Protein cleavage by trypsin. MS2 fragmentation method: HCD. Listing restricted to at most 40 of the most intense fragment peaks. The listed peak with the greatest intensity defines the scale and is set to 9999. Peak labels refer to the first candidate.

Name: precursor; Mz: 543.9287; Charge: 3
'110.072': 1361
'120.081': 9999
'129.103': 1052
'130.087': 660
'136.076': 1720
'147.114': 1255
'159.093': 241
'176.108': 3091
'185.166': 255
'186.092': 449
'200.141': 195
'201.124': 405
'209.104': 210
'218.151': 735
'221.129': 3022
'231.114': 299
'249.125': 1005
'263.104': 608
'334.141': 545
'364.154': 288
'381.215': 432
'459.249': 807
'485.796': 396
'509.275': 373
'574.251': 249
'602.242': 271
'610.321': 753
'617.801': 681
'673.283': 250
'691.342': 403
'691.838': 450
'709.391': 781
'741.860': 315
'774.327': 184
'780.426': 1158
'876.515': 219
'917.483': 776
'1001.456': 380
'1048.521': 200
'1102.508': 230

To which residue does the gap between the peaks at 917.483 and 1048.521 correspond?
A difference of 131.038 is observed; it matches methionine (M), residue mass 131.040.

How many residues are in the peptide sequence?
15 residues.

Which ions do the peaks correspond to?
120.08 is Imm-F, 221.13 is a2+, 136.08 is Imm-Y, 110.07 is Imm-H, 147.11 is y1+, 780.43 is y8+, 129.10 is y1-H2O+, 249.13 is b2+, 459.25 is y9++, 709.39 is y7+, 917.48 is y9+, 610.32 is y6+, 218.15 is y2+, 617.80 is y12++, 130.09 is y1-NH3+, 263.10 is internal-FD, 334.14 is internal-FDA, 691.84 is y13++ M+1, 381.22 is y3+, 201.12 is y2-NH3+, 691.34 is y13++, 509.28 is y5+, 741.86 is y14++, 231.11 is b2-H2O+, 364.15 is internal-TFD, 209.10 is internal-HA, 1048.52 is y10+, 200.14 is y2-H2O+

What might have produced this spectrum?
1) FTFDAMHAVTGAYAK (firm, 99%)

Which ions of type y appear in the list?
y1, y2, y3, y5, y6, y7, y8, y9, y10, y12, y13 and y14.

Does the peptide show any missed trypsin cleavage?
Zero missed sites.

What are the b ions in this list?
b2.

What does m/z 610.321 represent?
That's y6+ at m/z 610.321, in other words the last 6 residues (TGAYAK), charge 1+.